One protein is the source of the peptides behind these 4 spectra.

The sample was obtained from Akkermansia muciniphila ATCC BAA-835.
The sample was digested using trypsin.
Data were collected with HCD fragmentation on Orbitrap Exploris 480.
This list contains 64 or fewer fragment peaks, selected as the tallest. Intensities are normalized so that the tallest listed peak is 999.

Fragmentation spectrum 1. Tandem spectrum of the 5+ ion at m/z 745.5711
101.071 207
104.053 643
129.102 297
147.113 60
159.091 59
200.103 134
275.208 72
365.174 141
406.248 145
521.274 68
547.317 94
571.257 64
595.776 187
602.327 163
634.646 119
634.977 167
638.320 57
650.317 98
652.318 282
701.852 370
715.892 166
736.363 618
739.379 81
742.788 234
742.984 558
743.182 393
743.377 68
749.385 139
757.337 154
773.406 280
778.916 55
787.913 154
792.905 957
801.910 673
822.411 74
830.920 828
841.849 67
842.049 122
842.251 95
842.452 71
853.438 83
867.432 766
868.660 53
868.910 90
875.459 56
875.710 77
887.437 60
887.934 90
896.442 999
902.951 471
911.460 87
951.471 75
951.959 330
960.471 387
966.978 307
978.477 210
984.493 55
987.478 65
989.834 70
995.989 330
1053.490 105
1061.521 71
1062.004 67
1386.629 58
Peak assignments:
147.11	y1
275.21	y2
406.25	y3
521.27	y4
650.32	y5
749.39	y6
602.33	y10++
715.89	y12++
773.41	y13++
830.92	y14++
896.44	y15++
960.47	y16++
995.99	y17++
989.83	y27+++
571.26	b5
757.34	b6
1053.49	b10
595.78	b11++
652.32	b12++
701.85	b13++
801.91	b15++
867.43	b16++
902.95	b17++
966.98	b18++
129.10	y1-H2O
822.41	y14-NH3++
887.44	y15-H2O++
887.93	y15-NH3++
951.47	y16-H2O++
951.96	y16-NH3++
987.48	y17-NH3++
736.36	b14-H2O++
792.91	b15-H2O++
200.10	internal AQ
101.07	imm(Q)
104.05	imm(M)
159.09	imm(W)
Sequence: GNRENWPGAAHLVSIMAQMDDNIARQVVEDMKK
P(correct): 99%

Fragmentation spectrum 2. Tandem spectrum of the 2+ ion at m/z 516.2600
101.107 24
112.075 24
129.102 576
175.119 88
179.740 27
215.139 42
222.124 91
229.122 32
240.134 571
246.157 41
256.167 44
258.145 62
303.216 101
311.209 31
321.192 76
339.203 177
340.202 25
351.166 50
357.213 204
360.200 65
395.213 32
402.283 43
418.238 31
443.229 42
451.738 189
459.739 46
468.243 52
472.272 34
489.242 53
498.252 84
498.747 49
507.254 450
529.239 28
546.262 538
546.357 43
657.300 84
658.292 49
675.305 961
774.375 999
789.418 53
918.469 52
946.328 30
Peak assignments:
175.12	y1
246.16	y2
360.20	y3
489.24	y4
546.26	y5
675.31	y6
774.38	y7
451.74	y8++
258.15	b2
357.21	b3
529.24	y5-NH3
657.30	y6-H2O
443.23	y8-NH3++
240.13	b2-H2O
339.20	b3-H2O
468.24	b4-H2O
507.25	prec-H2O++
101.11	imm(K)
Sequence: EKVEGENAR
P(correct): 99%

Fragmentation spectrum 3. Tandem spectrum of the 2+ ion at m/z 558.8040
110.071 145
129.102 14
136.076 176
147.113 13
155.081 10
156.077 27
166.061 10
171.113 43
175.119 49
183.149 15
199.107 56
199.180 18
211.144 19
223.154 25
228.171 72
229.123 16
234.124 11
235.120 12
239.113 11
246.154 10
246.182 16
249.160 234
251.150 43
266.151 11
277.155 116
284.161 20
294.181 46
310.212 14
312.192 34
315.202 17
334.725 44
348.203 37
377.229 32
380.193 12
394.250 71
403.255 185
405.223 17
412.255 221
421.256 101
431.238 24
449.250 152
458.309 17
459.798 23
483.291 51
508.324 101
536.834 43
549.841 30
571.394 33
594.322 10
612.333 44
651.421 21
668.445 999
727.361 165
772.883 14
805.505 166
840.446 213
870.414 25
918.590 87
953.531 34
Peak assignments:
147.11	y1
315.20	y3
412.26	y4
483.29	y5
612.33	y6
727.36	y7
840.45	y8
953.53	y9
277.16	b2
129.10	y1-H2O
594.32	y6-H2O
249.16	a2
266.15	internal APP
136.08	imm(Y)
Sequence: YLIDEAPPAK
P(correct): 99%
Another precursor seems to contribute: TPLHPIVLAR, charge 2, m/z 558.85; its peaks: y1 175.12, b2 199.11, y2 246.15, b3 312.19, b4 449.25, y4 458.31, y5 571.39, y6 668.45, y7 805.51, y8 918.59

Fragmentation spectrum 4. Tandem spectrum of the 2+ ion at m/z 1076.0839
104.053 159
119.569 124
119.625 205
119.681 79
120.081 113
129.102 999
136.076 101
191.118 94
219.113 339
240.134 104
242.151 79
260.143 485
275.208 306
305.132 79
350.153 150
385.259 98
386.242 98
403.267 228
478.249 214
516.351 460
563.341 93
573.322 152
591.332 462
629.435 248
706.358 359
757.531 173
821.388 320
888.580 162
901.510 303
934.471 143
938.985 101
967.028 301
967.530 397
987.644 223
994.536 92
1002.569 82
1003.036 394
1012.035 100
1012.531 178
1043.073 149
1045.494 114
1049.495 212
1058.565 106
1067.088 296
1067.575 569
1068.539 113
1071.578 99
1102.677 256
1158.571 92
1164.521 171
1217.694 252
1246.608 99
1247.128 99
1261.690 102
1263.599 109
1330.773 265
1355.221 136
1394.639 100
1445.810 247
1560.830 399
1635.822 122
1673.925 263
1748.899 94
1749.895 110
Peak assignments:
275.21	y2
403.27	y3
516.35	y4
629.44	y5
757.53	y6
888.58	y7
987.64	y8
1102.68	y9
1217.69	y10
1330.77	y11
1445.81	y12
1560.83	y13
1673.93	y14
901.51	y15++
967.03	y16++
219.11	b2
350.15	b3
478.25	b4
591.33	b5
706.36	b6
821.39	b7
934.47	b8
1049.50	b9
1164.52	b10
1263.60	b11
1394.64	b12
1635.82	b14
1748.90	b15
938.99	b16++
1003.04	b17++
129.10	y1-H2O
385.26	y3-H2O
386.24	y3-NH3
573.32	b5-H2O
191.12	a2
563.34	a5
1067.09	prec-H2O++
1067.58	prec-NH3++
242.15	internal LQ
260.14	internal MK
104.05	imm(M)
120.08	imm(F)
967.53	y16++ isotope
1749.90	b15 isotope
Sequence: FAMKLDDLDDVMKILQKK
P(correct): 99%

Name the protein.
Uncharacterized protein (Amuc_0126, B2ULS6).

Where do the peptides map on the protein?
EKVEGENAR (336-344), GNRENWPGAAHLVSIMAQMDDNIARQVVEDMKK (393-425), FAMKLDDLDDVMKILQKK (482-499), YLIDEAPPAK (515-524).

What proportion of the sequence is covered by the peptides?
The peptides cover 70 of the 769 residues, i.e. 9%.